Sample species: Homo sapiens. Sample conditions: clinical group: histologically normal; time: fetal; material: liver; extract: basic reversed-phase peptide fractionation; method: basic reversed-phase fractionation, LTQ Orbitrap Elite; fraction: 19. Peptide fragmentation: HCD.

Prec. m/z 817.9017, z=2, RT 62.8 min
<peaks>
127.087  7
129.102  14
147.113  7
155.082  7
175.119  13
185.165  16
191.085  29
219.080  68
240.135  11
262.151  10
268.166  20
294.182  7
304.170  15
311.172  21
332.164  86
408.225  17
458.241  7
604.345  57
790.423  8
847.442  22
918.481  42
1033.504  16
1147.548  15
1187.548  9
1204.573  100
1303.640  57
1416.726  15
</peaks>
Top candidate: M[Oxidation]ALVGNDAGWTQISR [confident, 99%]
Modified residues: oxidation on M1
Calculated monoisotopic mass: 1633.7882 Da
Mass error: +0.4 ppm
Share of listed intensity explained: 85%
Bond coverage: 11 of 14
Protein match: 2-hydroxyacyl-CoA lyase 2 (ILVBL, A1L0T0)
Position in protein: 542-556
Fragment assignments:
<peaks>
127.087  7 <n/a>
129.102  14 <n/a>
147.113  7 <n/a>
155.082  7 <b(2)-CH4SO>
175.119  13 <y(1)>
185.165  16 <n/a>
191.085  29 <a(2)>
219.080  68 <b(2)>
240.135  11 <n/a>
262.151  10 <y(2)>
268.166  20 <b(3)-CH4SO>
294.182  7 <n/a>
304.170  15 <a(3)>
311.172  21 <n/a>
332.164  86 <b(3)>
408.225  17 <n/a>
458.241  7 <n/a>
604.345  57 <y(5)>
790.423  8 <y(6)>
847.442  22 <y(7)>
918.481  42 <y(8)>
1033.504  16 <y(9)>
1147.548  15 <y(10)>
1187.548  9 <y(11)-NH3>
1204.573  100 <y(11)>
1303.640  57 <y(12)>
1416.726  15 <y(13)>
</peaks>